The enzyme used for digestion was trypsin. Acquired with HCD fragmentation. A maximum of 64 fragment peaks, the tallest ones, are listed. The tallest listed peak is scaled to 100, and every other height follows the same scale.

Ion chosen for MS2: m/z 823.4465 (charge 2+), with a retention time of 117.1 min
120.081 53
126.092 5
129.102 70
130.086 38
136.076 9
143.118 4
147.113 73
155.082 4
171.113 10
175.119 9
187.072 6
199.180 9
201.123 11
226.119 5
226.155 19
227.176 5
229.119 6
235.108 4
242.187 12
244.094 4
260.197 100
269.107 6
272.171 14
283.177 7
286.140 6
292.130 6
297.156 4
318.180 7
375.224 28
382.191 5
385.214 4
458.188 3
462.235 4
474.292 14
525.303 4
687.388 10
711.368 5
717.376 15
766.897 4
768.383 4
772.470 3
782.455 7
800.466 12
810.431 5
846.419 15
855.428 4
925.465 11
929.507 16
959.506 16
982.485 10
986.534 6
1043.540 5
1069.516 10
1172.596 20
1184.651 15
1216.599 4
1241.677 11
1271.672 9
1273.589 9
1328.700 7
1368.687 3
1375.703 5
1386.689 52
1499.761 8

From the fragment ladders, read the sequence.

The neutral mass is 1644.878 Da for the 2+ precursor at m/z 823.4465.

y ions read from the C-terminal end; the starting point is water plus a proton (19.018):
y1 147.113: +128.095 = K
y2 260.197: +113.084 = L/I
y3 375.224: +115.027 = D
y4 474.292: +99.068 = V
y(n) 717.376: +243.084 = a gap, perhaps D + Q, or E + N, or G + W
y(n) 846.419: +129.043 = E
y(n) 959.506: +113.087 = L/I
y(n) 1184.651: +225.145 = a gap, perhaps K + P
y(n) 1241.677: +57.026 = G
y(n) 1328.700: +87.023 = S
Gap between the last y ion and the whole peptide (MH+): 317.19 = an unread stretch

Series: b; read from: N-terminus; start: a proton (1.007):
b2 171.113: +170.106 = a gap, perhaps A + V, or G + L/I
b3 318.180: +147.067 = F
b5 462.235: +144.055 = a gap, perhaps G + S
b7 687.388: +225.153 = a gap, perhaps K + P
b8 800.466: +113.078 = L/I
b9 929.507: +129.041 = E
b10 986.534: +57.027 = G
b11 1043.540: +57.006 = G
b12 1172.596: +129.056 = E
b13 1271.672: +99.076 = V
b14 1386.689: +115.017 = D
b15 1499.761: +113.072 = L/I
From the last b ion up to MH+ less water: 128.11 = K

Combined: [170.106]FSG[225.153]LEGGEVDLK. These steps give only the mass of each gap. Leu and Ile weigh the same, so both are written L.

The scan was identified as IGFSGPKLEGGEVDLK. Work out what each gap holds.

170.106: IG, 170.106 by calculation
225.153: PK, 225.148 by calculation
Peptide mass: 1644.872 Da (calculated).

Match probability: 99%
Peak annotations: 120.081: immonium F, 129.102: y1-H2O, 130.086: y1-NH3, 143.118: a2, 147.113: y1, 155.082: int(GP), 171.113: b2, 187.072: int(EG), 201.123: int(EV-CO), 226.155: int(PK), 229.119: int(EV), 235.108: int(FS), 242.187: y2-H2O, 244.094: int(EGG), 260.197: y2, 283.177: int(GPK), 286.140: int(GEV), 292.130: int(GFS), 318.180: b3, 375.224: y3, 462.235: b5, 474.292: y4, 525.303: int(PKLEG), 687.388: b7, 717.376: y7, 766.897: y15²⁺, 772.470: a8, 782.455: b8-H2O, 800.466: b8, 846.419: y8, 929.507: b9, 959.506: y9, 986.534: b10, 1043.540: b11, 1172.596: b12, 1184.651: y11, 1241.677: y12, 1271.672: b13, 1328.700: y13, 1368.687: b14-H2O, 1386.689: b14, 1499.761: b15